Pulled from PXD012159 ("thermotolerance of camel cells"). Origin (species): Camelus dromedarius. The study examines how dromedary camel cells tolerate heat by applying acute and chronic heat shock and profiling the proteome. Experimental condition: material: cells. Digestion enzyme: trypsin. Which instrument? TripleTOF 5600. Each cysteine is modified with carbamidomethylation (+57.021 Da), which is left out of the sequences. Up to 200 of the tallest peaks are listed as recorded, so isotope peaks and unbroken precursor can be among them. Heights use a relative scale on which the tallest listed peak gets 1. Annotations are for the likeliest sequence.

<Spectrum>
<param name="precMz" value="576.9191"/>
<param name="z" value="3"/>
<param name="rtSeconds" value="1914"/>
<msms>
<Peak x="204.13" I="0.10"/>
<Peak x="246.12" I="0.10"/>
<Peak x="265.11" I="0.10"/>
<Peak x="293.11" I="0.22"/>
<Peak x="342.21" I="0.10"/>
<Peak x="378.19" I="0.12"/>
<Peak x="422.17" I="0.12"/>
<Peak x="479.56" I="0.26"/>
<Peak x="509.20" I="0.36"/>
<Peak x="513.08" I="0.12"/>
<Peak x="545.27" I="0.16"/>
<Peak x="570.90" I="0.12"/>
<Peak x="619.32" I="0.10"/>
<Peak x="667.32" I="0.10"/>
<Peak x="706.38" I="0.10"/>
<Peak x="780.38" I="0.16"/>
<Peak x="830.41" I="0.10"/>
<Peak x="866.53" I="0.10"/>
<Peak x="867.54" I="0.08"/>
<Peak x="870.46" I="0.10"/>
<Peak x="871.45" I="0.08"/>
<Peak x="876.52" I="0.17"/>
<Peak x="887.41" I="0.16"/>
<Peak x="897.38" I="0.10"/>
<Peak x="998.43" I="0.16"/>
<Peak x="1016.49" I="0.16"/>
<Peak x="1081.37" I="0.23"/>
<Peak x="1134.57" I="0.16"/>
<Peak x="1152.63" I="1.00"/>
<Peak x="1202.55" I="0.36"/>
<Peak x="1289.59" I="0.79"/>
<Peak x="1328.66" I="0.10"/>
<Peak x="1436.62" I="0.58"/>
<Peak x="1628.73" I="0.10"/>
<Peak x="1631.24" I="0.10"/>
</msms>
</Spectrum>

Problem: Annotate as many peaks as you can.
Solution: 204.13 [y2], 830.41 [y7], 887.41 [y8], 1016.49 [y9], 1202.55 [y10], 1289.59 [y11], 1436.62 [y12], 479.56 [y12+++], 293.11 [b2], 998.43 [y9-H2O], 422.17 [b3-H2O], 509.20 [b4-H2O], 265.11 [a2], 570.90 [prec-H2O+++]

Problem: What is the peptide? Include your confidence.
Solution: EYFSWEGDFQHVGK (prob. 99%)